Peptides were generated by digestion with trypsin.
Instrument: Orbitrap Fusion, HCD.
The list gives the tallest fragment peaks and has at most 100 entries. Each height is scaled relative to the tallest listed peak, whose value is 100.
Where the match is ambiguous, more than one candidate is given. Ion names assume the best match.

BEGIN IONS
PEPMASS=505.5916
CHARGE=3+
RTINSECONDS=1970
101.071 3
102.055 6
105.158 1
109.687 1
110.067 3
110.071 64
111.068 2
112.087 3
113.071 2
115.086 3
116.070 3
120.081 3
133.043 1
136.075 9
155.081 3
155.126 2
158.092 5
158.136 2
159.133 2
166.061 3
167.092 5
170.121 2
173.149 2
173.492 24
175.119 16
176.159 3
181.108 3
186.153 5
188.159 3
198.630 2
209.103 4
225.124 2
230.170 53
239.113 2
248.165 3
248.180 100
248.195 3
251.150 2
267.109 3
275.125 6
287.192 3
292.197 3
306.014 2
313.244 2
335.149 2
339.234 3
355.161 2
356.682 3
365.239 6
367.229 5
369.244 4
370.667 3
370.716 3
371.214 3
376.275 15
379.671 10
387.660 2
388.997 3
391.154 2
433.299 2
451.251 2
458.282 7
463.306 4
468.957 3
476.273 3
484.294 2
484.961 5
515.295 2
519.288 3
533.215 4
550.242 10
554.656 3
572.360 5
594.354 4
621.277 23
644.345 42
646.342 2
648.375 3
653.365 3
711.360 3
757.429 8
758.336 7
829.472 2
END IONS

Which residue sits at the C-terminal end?
Arginine (R)

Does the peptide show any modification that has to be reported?
Yes, record a TMT 6/10/11-plex tag on the N-terminus and carbamidomethylation on C10.

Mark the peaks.
y1+ +R at 175.12, y2+ +C(cam) at 335.15, y4+ +NT at 550.24, y5+ +A at 621.28, y6+ +H at 758.34, y6++ at 379.67, b2+ +(tmt)-LD at 458.28, b4+ +AD at 644.35, b5+ +I at 757.43, y1-NH3+ at 158.09, y4-NH3+ at 533.22, y4-NH3++ at 267.11, y6-H2O++ at 370.67, immonium H at 110.07, immonium R-NH3 at 112.09, immonium C(cam) at 133.04, intact tag at 230.17

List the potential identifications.
(tmt)-LDADIHANTC(cam)R
Probability correct: 99%

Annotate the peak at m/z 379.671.
The m/z 379.671 peak is y6++, meaning the last 6 residues (HANTCR), charge 2+.

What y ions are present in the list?
y1, y2, y4, y5 and y6.